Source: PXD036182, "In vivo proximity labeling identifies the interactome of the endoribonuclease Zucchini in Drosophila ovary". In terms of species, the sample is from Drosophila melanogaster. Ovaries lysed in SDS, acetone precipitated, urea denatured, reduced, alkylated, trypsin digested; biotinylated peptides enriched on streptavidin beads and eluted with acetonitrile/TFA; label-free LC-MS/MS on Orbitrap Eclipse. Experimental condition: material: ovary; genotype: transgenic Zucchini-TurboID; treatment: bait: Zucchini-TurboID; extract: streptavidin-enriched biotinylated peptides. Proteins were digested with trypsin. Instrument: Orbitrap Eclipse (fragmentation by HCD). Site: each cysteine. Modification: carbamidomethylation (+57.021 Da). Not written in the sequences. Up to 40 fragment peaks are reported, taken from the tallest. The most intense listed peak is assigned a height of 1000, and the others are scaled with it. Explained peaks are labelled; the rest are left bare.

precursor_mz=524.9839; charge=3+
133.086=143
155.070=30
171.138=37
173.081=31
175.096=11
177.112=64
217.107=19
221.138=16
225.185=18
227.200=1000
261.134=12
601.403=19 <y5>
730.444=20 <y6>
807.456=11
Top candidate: FSPTIALLQ[Deamidated]TLLVR
Match confidence: 0.60
Neutral mass: 1571.930 Da